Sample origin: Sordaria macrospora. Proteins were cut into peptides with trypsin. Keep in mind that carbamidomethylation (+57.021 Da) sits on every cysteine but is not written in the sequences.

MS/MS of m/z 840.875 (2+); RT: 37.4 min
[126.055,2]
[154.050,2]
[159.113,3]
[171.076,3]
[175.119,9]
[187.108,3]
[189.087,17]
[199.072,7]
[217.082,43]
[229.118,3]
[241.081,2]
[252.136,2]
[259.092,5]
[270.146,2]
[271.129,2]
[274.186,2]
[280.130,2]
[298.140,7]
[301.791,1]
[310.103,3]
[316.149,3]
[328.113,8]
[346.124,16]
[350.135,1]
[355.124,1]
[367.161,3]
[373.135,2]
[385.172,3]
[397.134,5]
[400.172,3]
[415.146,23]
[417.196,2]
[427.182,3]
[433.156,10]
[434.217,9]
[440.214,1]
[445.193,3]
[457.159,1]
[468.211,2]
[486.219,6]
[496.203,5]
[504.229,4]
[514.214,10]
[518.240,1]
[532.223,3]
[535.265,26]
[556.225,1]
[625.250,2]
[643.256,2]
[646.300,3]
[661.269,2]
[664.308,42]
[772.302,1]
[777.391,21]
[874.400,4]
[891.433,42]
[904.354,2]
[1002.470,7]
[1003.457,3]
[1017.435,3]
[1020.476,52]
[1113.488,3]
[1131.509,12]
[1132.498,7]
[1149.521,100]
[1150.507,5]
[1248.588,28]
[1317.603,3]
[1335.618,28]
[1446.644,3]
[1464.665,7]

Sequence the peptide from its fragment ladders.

With a charge of 2+, the precursor at m/z 840.875 amounts to 1679.735 Da as a neutral molecule.

The y ladder begins at 19.018 (water plus a proton) and is read from the C-terminus:
y1 175.119: +156.101 = R
y2 274.186: +99.067 = V
y3 434.217: +160.031 = C(+57.02)
y4 535.265: +101.048 = T
y5 664.308: +129.043 = E
y6 777.391: +113.083 = L/I
y7 891.433: +114.042 = N
y8 1020.476: +129.043 = E
y9 1149.521: +129.045 = E
y10 1248.588: +99.067 = V
y11 1335.618: +87.030 = S
y12 1464.665: +129.047 = E
From the last y ion up to MH+: 216.08 = possibly D + T, or E + S (order not shown)

b series | from N-terminus | start H+ (1.007):
b2 217.082: +216.075 = possibly D + T, or E + S (order not shown)
b3 346.124: +129.042 = E
b4 433.156: +87.032 = S
b5 532.223: +99.067 = V
b6 661.269: +129.046 = E
b8 904.354: +243.085 = possibly D + Q, or E + N, or G + W (order not shown)
b9 1017.435: +113.081 = L/I

What the steps support is (216.075 Da)ESVEENLETCVR; they leave the rest open. Any L could be I.

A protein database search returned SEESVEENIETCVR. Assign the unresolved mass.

The gap of 216.075 is SE, calculated 216.075.
Calculated mass 1679.731 Da; observed 1679.735 Da.

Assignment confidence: 0.99
Interpreted peaks: {"y1": 175.12, "y2": 274.19, "y3": 434.22, "y4": 535.27, "y5": 664.31, "y6": 777.39, "y7": 891.43, "y8": 1020.48, "y9": 1149.52, "y10": 1248.59, "y11": 1335.62, "y12": 1464.67, "b2": 217.08, "b3": 346.12, "b4": 433.16, "b5": 532.22, "b6": 661.27, "b8": 904.35, "b9": 1017.44, "y3-NH3": 417.20, "y4-NH3": 518.24, "y5-H2O": 646.30, "y7-NH3": 874.40, "y8-H2O": 1002.47, "y8-NH3": 1003.46, "y9-H2O": 1131.51, "y9-NH3": 1132.50, "y11-H2O": 1317.60, "y12-H2O": 1446.64, "b2-H2O": 199.07, "b3-H2O": 328.11, "b4-H2O": 415.15, "b5-H2O": 514.21, "b6-H2O": 643.26, "b7-H2O": 772.30, "a2": 189.09, "a5": 504.23, "SV-CO internal": 159.11, "SV internal": 187.11, "VE internal": 229.12, "EE-H2O internal": 241.08, "EE internal": 259.09, "ESV-H2O internal": 298.14, "ESV internal": 316.15, "EEN-H2O internal": 355.12, "EEN internal": 373.14, "EESV internal": 445.19, "EENI internal": 486.22}